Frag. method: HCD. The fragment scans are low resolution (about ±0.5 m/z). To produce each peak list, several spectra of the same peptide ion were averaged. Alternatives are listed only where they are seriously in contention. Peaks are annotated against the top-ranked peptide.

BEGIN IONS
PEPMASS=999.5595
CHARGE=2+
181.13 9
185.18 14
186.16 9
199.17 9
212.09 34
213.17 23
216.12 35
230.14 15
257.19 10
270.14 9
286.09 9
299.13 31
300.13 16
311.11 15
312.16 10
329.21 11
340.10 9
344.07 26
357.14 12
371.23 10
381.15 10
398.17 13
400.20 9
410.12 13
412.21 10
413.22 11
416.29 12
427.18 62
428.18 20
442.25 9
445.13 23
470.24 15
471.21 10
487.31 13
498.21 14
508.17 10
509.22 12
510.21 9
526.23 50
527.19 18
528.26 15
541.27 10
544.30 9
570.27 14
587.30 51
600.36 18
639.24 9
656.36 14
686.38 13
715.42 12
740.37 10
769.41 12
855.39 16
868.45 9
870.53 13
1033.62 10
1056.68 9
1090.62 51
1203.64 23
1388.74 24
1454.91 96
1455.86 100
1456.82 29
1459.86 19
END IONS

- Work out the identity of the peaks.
  b_2 = 216.12, b_3 = 344.07, y_4-H2O = 398.17, y_4 = 416.29, b_4-H2O = 427.18, b_4 = 445.13, y_5-NH3 = 470.24, y_5 = 487.31, b_5-H2O = 526.23, b_5 = 544.30, y_6 = 600.36, y_7 = 715.42, y_10 = 1056.68, y_14 = 1454.91, y_14 M+1 = 1455.86

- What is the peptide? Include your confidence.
  1) SQQTVPTSIELVDIAGLVK: 0.99

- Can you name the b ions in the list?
  b2, b3, b4 and b5.